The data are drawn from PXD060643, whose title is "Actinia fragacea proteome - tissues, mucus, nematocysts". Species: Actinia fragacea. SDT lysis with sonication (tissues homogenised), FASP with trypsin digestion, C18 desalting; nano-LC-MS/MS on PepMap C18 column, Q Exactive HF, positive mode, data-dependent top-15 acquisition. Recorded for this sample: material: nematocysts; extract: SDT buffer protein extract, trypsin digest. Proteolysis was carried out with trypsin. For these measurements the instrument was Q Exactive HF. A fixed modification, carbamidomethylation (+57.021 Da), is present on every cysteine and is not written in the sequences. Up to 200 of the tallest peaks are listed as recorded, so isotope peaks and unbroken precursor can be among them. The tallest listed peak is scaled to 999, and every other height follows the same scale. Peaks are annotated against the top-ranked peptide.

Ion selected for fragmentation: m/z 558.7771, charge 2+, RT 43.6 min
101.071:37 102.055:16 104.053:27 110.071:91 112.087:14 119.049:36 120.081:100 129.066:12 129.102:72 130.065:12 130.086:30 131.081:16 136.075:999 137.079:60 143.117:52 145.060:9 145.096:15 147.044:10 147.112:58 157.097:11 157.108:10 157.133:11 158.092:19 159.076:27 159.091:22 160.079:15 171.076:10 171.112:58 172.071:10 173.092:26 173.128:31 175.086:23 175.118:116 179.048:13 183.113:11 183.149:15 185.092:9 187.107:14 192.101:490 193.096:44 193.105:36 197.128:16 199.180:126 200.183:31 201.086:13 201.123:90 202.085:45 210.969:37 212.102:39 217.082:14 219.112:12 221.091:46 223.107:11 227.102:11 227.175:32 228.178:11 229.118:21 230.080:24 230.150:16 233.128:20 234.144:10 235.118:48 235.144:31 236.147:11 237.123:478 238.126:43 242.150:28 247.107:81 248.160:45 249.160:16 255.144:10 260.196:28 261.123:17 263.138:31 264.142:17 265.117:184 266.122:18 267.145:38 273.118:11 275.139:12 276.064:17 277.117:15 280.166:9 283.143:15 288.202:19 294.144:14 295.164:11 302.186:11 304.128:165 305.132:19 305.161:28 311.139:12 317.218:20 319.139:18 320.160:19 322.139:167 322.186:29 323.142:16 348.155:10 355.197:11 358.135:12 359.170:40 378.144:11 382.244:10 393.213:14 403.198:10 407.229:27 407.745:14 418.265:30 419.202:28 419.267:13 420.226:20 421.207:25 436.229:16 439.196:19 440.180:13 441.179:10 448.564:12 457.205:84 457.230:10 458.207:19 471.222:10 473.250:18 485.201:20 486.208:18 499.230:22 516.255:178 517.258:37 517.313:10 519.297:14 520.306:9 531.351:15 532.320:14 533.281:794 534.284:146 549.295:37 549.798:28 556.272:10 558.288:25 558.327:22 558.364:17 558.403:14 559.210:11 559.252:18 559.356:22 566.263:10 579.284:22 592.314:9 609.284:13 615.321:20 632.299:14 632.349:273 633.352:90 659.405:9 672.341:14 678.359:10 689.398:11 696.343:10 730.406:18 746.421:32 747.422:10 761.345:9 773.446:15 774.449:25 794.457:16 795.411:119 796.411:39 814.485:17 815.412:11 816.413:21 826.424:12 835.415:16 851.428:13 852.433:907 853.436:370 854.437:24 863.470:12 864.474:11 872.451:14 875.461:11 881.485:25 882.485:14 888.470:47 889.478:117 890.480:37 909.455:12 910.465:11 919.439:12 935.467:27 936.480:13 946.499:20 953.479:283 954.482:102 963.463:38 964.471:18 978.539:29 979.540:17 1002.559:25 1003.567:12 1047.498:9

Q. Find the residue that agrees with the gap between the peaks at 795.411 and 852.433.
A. Spacing 57.022 -> glycine (G), residue mass 57.021.

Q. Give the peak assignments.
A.
ion	m/z
immonium Y	136.075
y7	852.433
y4	533.281
a2	237.123
y7 isotope	853.436
y8	953.479
y5	632.349
b2	265.117
y4-17	516.255
b3	322.139
b3-18	304.128
y4 isotope	534.284
y6	795.411
y1	175.118
y8 isotope	954.482
immonium F	120.081
y5 isotope	633.352
a4	457.205
b2-18	247.107
immonium Y isotope	137.079
internal-GY	221.091
internal-GY-28	193.096
a2 isotope	238.126
internal-PNF	359.170
y6 isotope	796.411
internal-PN	212.102
y4^2+	267.145
y4-17 isotope	517.258
internal-YV	263.138
internal-YV-28	235.144
y2	322.186
y2-17	305.161
y3-17	419.202
y8-18	935.467
internal-TG	159.076
internal-TGYV	421.207
y7 2nd isotope	854.437
y5-17	615.321
b4	485.201
internal-GYV	320.160
b3-18 isotope	305.132
y1-17	158.092
a4 isotope	458.207
b2 isotope	266.122
y3	436.229
b3 isotope	323.142
internal-VP	197.128
internal-TG-28	131.081
immonium R-17	112.087
a3	294.144
internal-YV-28 isotope	236.147
y1-18	157.108
b5-18	566.263

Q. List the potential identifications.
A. YTGYVPNFR
ID confidence: secure, 99%

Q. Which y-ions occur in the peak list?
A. y1, y2, y3, y4, y5, y6, y7 and y8.